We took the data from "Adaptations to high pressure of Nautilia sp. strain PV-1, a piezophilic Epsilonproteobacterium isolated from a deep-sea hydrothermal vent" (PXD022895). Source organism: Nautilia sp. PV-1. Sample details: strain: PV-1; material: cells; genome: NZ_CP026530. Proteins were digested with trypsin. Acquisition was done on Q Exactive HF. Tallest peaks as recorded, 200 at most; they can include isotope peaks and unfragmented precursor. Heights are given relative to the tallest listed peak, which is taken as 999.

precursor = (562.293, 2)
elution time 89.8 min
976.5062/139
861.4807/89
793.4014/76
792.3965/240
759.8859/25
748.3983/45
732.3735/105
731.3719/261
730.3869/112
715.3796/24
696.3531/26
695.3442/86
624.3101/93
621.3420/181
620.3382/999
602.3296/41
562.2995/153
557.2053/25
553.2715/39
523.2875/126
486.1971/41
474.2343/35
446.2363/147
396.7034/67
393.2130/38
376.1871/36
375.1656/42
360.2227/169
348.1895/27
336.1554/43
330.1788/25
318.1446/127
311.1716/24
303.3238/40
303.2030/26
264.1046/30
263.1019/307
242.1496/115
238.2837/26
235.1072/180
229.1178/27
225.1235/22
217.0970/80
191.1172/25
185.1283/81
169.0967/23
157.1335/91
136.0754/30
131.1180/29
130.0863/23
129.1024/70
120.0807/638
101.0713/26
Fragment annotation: 101.07 [Imm-Q], 120.08 [Imm-F], 129.10 [y1-H2O], 130.09 [y1-NH3], 136.08 [Imm-Y], 229.12 [internal DI], 235.11 [a2], 242.15 [internal IQ], 263.10 [b2], 264.10 [b2 13C], 303.20 [y3], 318.14 [internal PYG], 348.19 [a3], 360.22 [y4], 375.17 [internal PYGG], 376.19 [b3], 474.23 [internal PYGGV], 523.29 [y5], 620.34 [y6], 621.34 [y6 13C], 731.37 [y7-NH3], 732.37 [y7-NH3 13C], 748.40 [y7], 861.48 [y8], 976.51 [y9]
Peptide matches:
1) FDIQPYGGVK (0.99)
Modifications: none; Molecular formula: C53H78N12O15; Cleavages seen: 7 of 9; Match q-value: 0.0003; From protein: Aldehyde dehydrogenase (NAMH_1561, B9L6G1); Observed mass: 1122.571 Da